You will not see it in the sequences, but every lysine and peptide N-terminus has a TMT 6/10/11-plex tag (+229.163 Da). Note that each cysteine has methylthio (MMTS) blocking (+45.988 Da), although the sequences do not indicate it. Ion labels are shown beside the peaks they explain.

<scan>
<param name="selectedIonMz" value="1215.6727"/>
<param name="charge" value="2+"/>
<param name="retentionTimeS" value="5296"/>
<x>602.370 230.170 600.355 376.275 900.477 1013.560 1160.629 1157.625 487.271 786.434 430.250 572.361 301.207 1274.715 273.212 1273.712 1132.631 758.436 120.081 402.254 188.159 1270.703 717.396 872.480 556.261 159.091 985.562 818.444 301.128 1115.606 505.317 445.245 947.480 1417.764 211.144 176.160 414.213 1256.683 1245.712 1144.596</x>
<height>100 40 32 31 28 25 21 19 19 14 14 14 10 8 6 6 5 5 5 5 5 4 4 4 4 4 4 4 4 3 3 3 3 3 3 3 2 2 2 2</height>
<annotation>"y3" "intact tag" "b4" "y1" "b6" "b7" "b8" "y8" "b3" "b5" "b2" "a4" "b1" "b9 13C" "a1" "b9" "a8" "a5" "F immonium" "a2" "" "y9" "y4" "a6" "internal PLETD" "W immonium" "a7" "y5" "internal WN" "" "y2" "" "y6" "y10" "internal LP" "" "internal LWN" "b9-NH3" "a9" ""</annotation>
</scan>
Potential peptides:
- AEGLWNLFLPLETDPEK	99%
Modifications: only the fixed ones; Formula: C108[13C]8H178N22[15N]2O32; Calculated monoisotopic mass: 2429.3248 Da; Mass error: +2.5 ppm; Share of listed intensity explained: 97%; Bonds covered: 15 of 16; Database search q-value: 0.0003; Protein: Acyl-CoA dehydrogenase family member 10 (ACAD10, G1T161)

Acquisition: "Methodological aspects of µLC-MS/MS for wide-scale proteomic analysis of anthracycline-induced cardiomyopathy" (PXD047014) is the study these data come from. Biological source: Oryctolagus cuniculus. Conditions of this sample: strain: New Zealand White; material: left ventricular myocardium; tmt channels: daunorubicin-treated and saline control, 3 animals each. Digestion of the proteins employed trypsin. Instrument = Q Exactive; fragmentation = HCD.